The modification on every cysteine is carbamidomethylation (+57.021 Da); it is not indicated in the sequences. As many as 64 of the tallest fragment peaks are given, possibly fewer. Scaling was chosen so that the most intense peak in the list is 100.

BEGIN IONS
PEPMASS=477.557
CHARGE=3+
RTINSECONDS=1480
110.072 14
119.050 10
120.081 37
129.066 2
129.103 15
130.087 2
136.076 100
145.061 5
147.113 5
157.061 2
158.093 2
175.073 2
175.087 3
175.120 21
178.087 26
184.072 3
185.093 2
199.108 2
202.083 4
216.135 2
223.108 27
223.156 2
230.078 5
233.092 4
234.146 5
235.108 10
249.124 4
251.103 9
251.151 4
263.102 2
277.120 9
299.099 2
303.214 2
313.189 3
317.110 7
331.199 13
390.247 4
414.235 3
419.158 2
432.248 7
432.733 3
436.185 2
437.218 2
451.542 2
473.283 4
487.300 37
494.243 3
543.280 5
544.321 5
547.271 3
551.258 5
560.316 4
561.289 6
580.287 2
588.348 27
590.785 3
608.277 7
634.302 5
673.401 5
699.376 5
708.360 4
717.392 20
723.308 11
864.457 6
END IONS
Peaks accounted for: 136.076 -> immonium Y | 487.300 -> y4+ | 120.081 -> immonium F | 223.108 -> a2+ | 588.348 -> y5+ | 175.120 -> y1+ | 717.392 -> y6+ | 235.108 -> int(N[+0.9840]F-CO) | 251.103 -> b2+ | 277.120 -> int(FE) | 317.110 -> int(SGGN[+0.9840]) | 864.457 -> y7+ | 699.376 -> y6-H2O+ | 145.061 -> int(SG) | 634.302 -> y12++ | 230.078 -> int(GGN[+0.9840]) | 390.247 -> y3+ | 202.083 -> int(SGG) | 249.124 -> int(FE-CO) | 233.092 -> b2-H2O+ | 590.785 -> y11++ | 432.733 -> y7++ | 313.189 -> int(PSK) | 414.235 -> int(TPSK) | 184.072 -> int(SGG-H2O) | 547.271 -> y10++ | 185.093 -> int(PS) | 216.135 -> int(SK) | 303.214 -> y2+ | 175.073 -> int(SS) | 158.093 -> y1-NH3+ | 263.102 -> int(N[+0.9840]F) | 199.108 -> int(TP) | 157.061 -> int(SS-H2O)
Top candidate: YSSGGN[+0.9840]FETPSKR (0.99)
Elemental formula: C61H91N17O23
Theoretical neutral mass: 1429.6474 Da
Measured neutral mass: 1429.649 Da

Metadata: The biological source of the sample is Homo sapiens. The proteins underwent trypsin digestion. The technique used to fragment the peptides was HCD.